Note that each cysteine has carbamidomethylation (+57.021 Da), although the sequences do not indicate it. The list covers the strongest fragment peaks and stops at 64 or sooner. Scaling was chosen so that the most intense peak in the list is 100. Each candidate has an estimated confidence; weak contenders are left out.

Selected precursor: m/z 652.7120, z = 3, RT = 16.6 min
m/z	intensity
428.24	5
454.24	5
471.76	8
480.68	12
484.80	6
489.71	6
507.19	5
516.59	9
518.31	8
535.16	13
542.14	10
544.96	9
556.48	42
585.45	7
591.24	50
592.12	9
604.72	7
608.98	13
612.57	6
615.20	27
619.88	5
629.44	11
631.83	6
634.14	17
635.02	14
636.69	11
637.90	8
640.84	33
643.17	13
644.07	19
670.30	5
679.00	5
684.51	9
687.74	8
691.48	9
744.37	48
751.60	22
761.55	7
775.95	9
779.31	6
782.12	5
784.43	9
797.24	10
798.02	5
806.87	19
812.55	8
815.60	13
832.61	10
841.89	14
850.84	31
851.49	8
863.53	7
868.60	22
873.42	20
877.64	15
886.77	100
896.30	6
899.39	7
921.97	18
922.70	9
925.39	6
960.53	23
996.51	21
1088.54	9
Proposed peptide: IAAAQKTLAGASESTPAIKK
Assignment confidence: 0.99
Other possibilities: none
PTMs: none
Molecular formula: C85H150N24O28
Monoisotopic mass: 1955.1051 Da
Intensity explained: 58%
Bond coverage: 12 of 19
Precursor neutral mass: 1955.114 Da
Order not shown by the fragments: K6-T7, L8-A9, S14-T15, P16-K20
What each peak is: y5 556.48, y7 744.37, y8 873.42, y9 960.53, y10 2+ 516.59, y11 1088.54, y11 2+ 544.96, y13 2+ 636.69, y15 2+ 751.60, y16 2+ 815.60, y17 2+ 850.84, y18 2+ 886.77, y18 3+ 591.24, y19 2+ 921.97, y19 3+ 615.20, b7 684.51, b9 868.60, b10 925.39, b11 996.51, b12 2+ 542.14, b17-H2O 2+ 775.95, b18-H2O 2+ 832.61, b18 2+ or y17-H2O 2+ 841.89

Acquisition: The sample was taken from Lactiplantibacillus plantarum WCFS1. Sample conditions: strain: WCFS1; material: culture supernatant proteins; medium: chemically defined medium; extract: TCA precipitation, SDS-PAGE gel slices; genotype: lgt deletion mutant; fraction: gel slice 5. Digestion enzyme: trypsin. Data were collected with CID fragmentation on LTQ Orbitrap. Low-resolution MS/MS; allow 0.5 m/z on fragment masses.